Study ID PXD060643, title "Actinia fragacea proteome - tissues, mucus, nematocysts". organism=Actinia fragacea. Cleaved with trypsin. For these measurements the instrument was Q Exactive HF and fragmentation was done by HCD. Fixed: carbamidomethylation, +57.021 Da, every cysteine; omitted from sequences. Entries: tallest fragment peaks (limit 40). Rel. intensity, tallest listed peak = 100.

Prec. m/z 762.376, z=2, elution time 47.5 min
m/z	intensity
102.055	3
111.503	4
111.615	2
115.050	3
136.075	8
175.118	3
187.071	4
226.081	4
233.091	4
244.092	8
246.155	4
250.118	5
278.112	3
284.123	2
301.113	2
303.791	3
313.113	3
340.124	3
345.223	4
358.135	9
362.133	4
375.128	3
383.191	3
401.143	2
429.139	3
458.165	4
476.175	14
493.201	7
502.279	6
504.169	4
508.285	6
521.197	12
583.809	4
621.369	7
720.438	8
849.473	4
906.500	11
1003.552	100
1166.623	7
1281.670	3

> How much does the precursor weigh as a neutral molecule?
Neutral mass = 2 × (m/z − 1.00728) = 1522.737 Da.

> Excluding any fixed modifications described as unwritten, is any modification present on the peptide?
Negative.

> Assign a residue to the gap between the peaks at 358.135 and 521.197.
The separation is 163.062, consistent with tyrosine (Y) at residue mass 163.063.

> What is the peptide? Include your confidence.
1. GGENYPGEVLYVAR [99%]

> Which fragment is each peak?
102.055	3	E immonium
111.503	4	none
111.615	2	none
115.050	3	b2
136.075	8	Y immonium
175.118	3	y1
187.071	4	internal-GE
226.081	4	b3-H2O
233.091	4	none
244.092	8	b3
246.155	4	y2
250.118	5	internal-NY-CO
278.112	3	internal-NY
284.123	2	internal-PGE
301.113	2	internal-GEN
303.791	3	none
313.113	3	none
340.124	3	b4-H2O
345.223	4	y3
358.135	9	b4
362.133	4	none
375.128	3	none
383.191	3	internal-PGEV
401.143	2	none
429.139	3	none
458.165	4	none
476.175	14	none
493.201	7	a5
502.279	6	y9++
504.169	4	b5-NH3
508.285	6	y4
521.197	12	b5
583.809	4	y10++
621.369	7	y5
720.438	8	y6
849.473	4	y7
906.500	11	y8
1003.552	100	y9
1166.623	7	y10
1281.670	3	none

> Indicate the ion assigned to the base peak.
m/z 1003.552 corresponds to y9, i.e. the last 9 residues (PGEVLYVAR), charge 1+.